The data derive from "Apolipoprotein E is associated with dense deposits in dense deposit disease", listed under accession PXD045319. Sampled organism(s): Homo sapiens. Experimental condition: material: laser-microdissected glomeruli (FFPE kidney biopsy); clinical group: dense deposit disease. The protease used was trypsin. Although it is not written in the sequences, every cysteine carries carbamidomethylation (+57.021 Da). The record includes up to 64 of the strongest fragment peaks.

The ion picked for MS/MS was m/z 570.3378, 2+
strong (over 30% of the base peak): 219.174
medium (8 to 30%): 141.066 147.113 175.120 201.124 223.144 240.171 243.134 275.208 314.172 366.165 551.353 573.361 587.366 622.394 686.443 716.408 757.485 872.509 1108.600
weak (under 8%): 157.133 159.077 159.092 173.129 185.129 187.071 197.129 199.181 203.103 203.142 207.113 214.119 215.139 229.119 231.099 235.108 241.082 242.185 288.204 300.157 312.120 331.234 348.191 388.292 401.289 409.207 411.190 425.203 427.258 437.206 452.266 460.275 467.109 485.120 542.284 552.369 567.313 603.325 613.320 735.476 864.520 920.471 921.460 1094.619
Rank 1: [Delta:H(2)C(2)]-QLDALLEALK
Certainty: 0.85
Bond coverage: 7 of 9
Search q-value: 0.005
From protein: Laminin subunit beta-2 (LAMB2, P55268)
Observed mass: 1138.661 Da
Order taken from the database: Q1-L2, A8-L9
Assigned peaks: 147.113 = y1 | 240.171 = a2 | 242.185 = y2-H2O | 300.157 = int(LDA) | 314.172 = int(LEA) | 331.234 = y3 | 366.165 = b3-NH3 | 427.258 = int(ALLE) | 437.206 = b4-NH3 | 460.275 = y4 | 567.313 = b5 | 573.361 = y5 | 686.443 = y6 | 757.485 = y7 | 872.509 = y8